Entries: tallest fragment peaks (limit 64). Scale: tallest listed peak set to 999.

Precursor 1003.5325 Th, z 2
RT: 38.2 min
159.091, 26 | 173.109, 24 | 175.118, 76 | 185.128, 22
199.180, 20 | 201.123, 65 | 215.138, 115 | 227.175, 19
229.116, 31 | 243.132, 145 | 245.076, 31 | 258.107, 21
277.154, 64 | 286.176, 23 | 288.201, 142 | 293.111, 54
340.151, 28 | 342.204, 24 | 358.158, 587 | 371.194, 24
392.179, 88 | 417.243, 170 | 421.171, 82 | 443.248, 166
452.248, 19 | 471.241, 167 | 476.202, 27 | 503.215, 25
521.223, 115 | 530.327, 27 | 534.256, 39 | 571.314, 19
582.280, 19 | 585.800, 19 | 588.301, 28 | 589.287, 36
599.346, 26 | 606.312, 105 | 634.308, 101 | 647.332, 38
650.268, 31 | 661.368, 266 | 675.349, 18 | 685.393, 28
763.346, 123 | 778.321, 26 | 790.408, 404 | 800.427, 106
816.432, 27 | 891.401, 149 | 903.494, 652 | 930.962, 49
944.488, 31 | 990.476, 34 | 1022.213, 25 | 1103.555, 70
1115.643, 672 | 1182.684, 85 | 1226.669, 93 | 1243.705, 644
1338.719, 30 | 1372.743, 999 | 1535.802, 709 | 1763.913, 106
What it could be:
1. LEDLYEQIVLEMIELR (very high, 99%)
Elemental formula: C90H148N20O29S; Theoretical neutral mass: 2005.0442 Da; Mass error: +3.1 ppm; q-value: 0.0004; Residues the ladder does not order: L1-E2, I8-V9
Peak labels: 1372.743 = y11 | 1535.802 = y12 | 1115.643 = y9 | 903.494 = y7 | 1243.705 = y10 | 358.158 = b3 | 790.408 = y6 | 661.368 = y5 | 417.243 = y3 | 471.241 = b4 | 443.248 = a4 | 891.401 = b7 | 243.132 = b2 | 288.201 = y2 | 763.346 = b6 | 215.138 = a2 | 521.223 = internal EDLY | 1763.913 = y14 | 606.312 = a5 | 634.308 = b5 | 1226.669 = y10-NH3 | 392.179 = internal DLY | 421.171 = internal YEQ | 175.118 = y1 | 1103.555 = b9 | 201.123 = internal DL-CO | 277.154 = internal LY | 293.111 = internal YE | 534.256 = internal LYEQ | 229.116 = internal DL | 245.076 = internal ED | 340.151 = b3-H2O | 816.432 = y13-NH3++ | 530.327 = y4 | 503.215 = internal EMIE | 258.107 = internal EQ

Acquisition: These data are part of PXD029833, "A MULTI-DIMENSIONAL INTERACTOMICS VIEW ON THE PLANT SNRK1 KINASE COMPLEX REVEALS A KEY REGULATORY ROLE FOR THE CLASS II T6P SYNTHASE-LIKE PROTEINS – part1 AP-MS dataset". The sample is from Arabidopsis thaliana. The enzyme used for digestion was trypsin.